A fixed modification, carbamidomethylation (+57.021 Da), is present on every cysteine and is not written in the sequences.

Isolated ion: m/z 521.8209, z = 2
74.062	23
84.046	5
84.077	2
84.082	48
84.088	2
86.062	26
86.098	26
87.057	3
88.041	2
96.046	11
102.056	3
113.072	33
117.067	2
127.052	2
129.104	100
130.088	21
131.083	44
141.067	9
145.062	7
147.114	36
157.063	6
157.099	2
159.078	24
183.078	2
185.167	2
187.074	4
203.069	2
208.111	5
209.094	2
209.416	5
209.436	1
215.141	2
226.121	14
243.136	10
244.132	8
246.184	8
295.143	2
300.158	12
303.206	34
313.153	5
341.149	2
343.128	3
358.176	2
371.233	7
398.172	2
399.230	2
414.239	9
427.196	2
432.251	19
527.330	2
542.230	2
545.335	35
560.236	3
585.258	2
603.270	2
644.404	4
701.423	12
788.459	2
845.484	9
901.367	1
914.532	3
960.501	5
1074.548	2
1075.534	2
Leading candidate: LEVRLN[+0.9840]VAK (good); or LEVRLN[+0.9840]AVK (speculative)
These differ by one swap of neighbours.
Mods: deamidation on N6
Molecular formula: C46H83N13O14
Calculated monoisotopic mass: 1041.6182 Da
Cleavages seen: 4 of 8
Order not shown by the fragments: L1-E2, V3-R4, N6-A8
Interpreted peaks for the first candidate: 84.046 [E-H2O immonium] | 84.082 [K-NH3 immonium] | 86.098 [L/I immonium] | 102.056 [E immonium] | 129.104 [y1-H2O] | 130.088 [y1-NH3] | 147.114 [y1] | 215.141 [a2] | 243.136 [b2] | 399.230 [internal-LN[+0.9840]VA] | 414.239 [y4-H2O] | 432.251 [y4] | 545.335 [y5]

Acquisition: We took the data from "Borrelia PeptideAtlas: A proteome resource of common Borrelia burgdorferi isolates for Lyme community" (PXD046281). Species of origin: Borreliella burgdorferi. Recorded for this sample: strain: B31; time: stationary phase; method: Q Exactive.